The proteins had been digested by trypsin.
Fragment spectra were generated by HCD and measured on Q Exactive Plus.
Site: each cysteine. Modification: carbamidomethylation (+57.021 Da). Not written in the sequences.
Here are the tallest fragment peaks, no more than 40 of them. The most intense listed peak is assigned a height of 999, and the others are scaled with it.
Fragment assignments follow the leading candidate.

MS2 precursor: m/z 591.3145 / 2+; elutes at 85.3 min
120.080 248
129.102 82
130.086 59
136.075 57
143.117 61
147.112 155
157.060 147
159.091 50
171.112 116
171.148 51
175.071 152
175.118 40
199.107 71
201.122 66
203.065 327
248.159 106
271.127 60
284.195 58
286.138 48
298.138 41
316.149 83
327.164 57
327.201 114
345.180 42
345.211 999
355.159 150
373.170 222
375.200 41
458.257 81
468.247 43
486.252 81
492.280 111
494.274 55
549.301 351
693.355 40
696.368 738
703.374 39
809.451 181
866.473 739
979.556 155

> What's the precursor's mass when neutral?
Evaluating 2 × (m/z − 1.00728) gives 1180.614 Da.

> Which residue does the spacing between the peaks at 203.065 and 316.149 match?
The gap amounts to 113.084; the matching residue is leucine or isoleucine (L/I) at residue mass 113.084.

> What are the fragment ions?
147.112 y1 +K
248.159 y2 +T
345.211 y3 +P
492.280 y4 +F
549.301 y5 +G
696.368 y6 +F
809.451 y7 +L
866.473 y8 +G
979.556 y9 +L
203.065 b2 +SD
316.149 b3 +L
373.170 b4 +G
486.252 b5 +L
129.102 y1-H2O
130.086 y1-NH3
327.201 y3-H2O
298.138 b3-H2O
355.159 b4-H2O
468.247 b5-H2O
175.071 a2
458.257 a5
143.117 int. LG-CO
171.112 int. LG
199.107 int. PT
284.195 int. LGL
286.138 int. DLG
375.200 int. GLFG
120.080 imm F

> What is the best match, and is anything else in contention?
SDLGLFGFPTK
Estimated confidence: 0.99
Alternative assignments: none close

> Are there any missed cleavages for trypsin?
Zero missed sites.